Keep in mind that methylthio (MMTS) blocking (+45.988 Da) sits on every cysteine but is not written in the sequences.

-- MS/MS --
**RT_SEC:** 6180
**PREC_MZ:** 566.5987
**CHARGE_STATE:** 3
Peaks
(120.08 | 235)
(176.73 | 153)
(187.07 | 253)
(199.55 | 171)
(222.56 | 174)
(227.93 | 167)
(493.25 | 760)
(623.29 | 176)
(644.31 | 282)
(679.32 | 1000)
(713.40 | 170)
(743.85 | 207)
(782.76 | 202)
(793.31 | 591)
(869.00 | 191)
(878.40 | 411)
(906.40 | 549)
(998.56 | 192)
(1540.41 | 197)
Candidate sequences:
1. NFRPECLLGEGGFGR - very likely
Modifications: only the fixed ones; Monoisotopic mass: 1696.7814 Da; Precursor error: -4.2 ppm; Share of listed intensity explained: 67%; Cleavages seen: 5 of 14; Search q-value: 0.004; Observed mass: 1696.774 Da; Order taken from the database: N1-E5, G9-E10, G11-R15
What each peak is: 120.08 (immonium F) | 187.07 (internal GE) | 493.25 (y5) | 644.31 (b5) | 679.32 (y7) | 793.31 (b6) | 878.40 (a7) | 906.40 (b7)

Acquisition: The sample material stems from Marchantia polymorpha. The enzyme used for digestion was trypsin. The instrument was Orbitrap Exploris 480, and the fragmentation method was HCD.